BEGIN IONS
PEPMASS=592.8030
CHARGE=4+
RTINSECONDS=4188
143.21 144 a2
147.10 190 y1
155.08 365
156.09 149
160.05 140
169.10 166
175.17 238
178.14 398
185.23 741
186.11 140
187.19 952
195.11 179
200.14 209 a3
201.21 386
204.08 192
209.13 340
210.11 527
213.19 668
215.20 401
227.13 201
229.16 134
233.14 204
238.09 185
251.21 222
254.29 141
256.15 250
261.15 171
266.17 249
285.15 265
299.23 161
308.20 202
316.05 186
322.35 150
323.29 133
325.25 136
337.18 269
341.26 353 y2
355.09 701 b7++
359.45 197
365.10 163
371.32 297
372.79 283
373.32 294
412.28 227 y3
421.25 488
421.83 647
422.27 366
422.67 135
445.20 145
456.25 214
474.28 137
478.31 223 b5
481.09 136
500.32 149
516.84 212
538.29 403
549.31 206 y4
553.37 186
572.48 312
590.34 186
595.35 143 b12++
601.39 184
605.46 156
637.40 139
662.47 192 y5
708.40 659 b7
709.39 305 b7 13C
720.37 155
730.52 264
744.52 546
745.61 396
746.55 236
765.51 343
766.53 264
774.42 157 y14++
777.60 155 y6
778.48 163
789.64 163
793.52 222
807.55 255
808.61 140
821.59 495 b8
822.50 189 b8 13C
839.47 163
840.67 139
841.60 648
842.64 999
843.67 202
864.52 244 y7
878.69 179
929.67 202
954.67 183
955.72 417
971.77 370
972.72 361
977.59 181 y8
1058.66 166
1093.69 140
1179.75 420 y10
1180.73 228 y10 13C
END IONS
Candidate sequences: {"AVGHLDDLPGTLSDLSDLHAH[+57.0215]K": "55%", "AVGHLDDLPGTLSDLSDLH[+57.0215]AHK": "10%"}
The peaks do not settle the modification site.

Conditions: enzyme=trypsin. Precursor fragmentation: HCD. Low-resolution MS/MS; allow 0.5 m/z on fragment masses.